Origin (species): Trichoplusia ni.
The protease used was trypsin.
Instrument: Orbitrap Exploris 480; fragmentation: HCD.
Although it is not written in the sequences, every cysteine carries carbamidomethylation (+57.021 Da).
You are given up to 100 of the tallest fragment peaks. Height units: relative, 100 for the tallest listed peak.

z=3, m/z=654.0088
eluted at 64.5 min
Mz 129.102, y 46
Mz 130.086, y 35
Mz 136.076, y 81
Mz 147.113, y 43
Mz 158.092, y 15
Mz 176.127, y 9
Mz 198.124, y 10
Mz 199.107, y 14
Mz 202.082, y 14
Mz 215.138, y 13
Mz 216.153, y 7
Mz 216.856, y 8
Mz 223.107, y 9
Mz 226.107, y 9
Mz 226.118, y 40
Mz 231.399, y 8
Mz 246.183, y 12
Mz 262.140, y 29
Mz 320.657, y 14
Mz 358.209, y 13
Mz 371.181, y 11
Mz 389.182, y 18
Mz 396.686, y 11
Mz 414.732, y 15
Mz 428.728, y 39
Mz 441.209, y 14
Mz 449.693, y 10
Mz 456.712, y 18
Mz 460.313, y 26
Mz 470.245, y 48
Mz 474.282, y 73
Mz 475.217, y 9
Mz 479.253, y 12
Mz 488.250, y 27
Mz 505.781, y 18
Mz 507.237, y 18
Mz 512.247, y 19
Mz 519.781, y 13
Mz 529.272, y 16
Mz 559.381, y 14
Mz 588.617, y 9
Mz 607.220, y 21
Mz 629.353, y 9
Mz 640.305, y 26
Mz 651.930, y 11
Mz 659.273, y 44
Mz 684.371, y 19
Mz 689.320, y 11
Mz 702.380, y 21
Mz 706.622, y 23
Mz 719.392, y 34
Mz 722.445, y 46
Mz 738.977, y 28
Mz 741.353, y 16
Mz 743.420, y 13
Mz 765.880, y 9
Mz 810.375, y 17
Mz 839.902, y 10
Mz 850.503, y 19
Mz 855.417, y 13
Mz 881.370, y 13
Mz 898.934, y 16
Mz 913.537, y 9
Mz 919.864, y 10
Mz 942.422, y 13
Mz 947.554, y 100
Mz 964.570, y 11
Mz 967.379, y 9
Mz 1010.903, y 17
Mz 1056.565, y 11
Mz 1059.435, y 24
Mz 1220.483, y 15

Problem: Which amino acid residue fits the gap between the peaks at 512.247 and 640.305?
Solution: Here the gap is 128.058, a match for glutamine (Q) with its residue mass of 128.059.

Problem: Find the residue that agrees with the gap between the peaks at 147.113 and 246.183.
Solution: That is a gap of 99.070, so it matches valine (V) (residue mass 99.068).

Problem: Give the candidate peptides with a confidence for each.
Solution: TPGANAQTSNAPQYVTLVK - confident

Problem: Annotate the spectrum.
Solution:
947.554	y8
136.076	imm Y
474.282	y8(2+)
722.445	y6
129.102	y1-18
147.113	y1
226.118	PGA internal
130.086	y1-17
488.250	PQYV internal
640.305	b7
460.313	y4
702.380	PQYVTL internal
512.247	b6
850.503	y7
389.182	PQY internal
810.375	b9-18
741.353	b8
199.107	b2
559.381	y5
441.209	b5
942.422	b10
246.183	y2

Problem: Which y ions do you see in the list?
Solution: y1, y2, y4, y5, y6, y7 and y8.

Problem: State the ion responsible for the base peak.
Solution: m/z 947.554 is assigned as y8, that is, the last 8 residues (PQYVTLVK), charge 1+.